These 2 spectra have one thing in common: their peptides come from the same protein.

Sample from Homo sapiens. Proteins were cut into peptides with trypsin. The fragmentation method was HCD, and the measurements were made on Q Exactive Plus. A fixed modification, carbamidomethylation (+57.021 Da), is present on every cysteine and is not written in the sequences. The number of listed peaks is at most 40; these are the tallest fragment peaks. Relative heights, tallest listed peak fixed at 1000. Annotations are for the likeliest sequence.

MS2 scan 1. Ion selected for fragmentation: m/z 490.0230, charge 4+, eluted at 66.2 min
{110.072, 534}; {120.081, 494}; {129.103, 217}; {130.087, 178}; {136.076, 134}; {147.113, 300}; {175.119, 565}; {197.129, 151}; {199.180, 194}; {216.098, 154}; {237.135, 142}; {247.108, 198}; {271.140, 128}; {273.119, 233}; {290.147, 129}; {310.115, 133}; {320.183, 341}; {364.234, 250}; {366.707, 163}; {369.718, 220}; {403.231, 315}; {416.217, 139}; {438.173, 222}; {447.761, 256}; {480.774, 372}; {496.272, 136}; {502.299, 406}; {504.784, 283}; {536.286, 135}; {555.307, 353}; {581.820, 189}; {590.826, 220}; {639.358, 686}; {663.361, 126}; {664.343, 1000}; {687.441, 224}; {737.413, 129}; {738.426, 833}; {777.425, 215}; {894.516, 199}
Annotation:
mz,ion
110.072,immonium H
175.119,y1
199.180,a2
216.098,internal-TN
237.135,internal-VH
271.140,internal-NGV
273.119,y2-NH3
290.147,y2
310.115,internal-HGN[+0.9840]
320.183,y5(2+)
364.234,b3
369.718,y6(2+)
403.231,y3
438.173,internal-HGN[+0.9840]Q
447.761,y8(2+)
496.272,y9-NH3(2+)
502.299,y4
504.784,y9(2+)
536.286,b5
555.307,y10(2+)
581.820,y11-H2O(2+)
590.826,y11(2+)
639.358,y5
664.343,b6
738.426,y6
777.425,b7
894.516,y8
What it could be:
1. IIHGN[+0.9840]QIATNGVVHVIDR (fairly confident)

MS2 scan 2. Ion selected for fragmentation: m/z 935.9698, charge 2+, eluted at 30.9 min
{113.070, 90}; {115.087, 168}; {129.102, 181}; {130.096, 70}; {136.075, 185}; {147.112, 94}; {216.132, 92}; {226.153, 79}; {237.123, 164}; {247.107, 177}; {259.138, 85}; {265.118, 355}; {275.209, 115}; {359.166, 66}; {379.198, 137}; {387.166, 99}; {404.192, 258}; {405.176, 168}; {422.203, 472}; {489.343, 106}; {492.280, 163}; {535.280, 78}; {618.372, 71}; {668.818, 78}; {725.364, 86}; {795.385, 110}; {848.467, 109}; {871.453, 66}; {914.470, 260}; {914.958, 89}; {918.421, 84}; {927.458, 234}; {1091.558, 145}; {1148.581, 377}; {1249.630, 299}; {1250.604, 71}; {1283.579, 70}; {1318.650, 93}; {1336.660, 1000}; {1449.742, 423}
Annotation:
mz,ion
129.102,y1-H2O
136.075,immonium Y
147.112,y1
237.123,a2
247.107,b2-H2O
259.138,internal-TR[+0.9840]
265.118,b2
275.209,y2
404.192,b3-H2O
405.176,b3-NH3
422.203,b3
489.343,y4
535.280,b4
618.372,y5
725.364,y14(2+)
848.467,y7
927.458,precursor-NH3(2+)
1091.558,y10
1148.581,y11
1249.630,y12
1318.650,y13-H2O
1336.660,y13
1449.742,y14
What it could be:
1. YTR[+0.9840]ISTGGGETEETLKK (fairly confident)

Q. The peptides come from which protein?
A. Periostin (POSTN, Q15063).

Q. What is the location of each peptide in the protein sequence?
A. IIHGNQIATNGVVHVIDR (211-228), YTRISTGGGETEETLKK (762-778).

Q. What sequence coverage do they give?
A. Out of 836 residues, 35; that is 4%.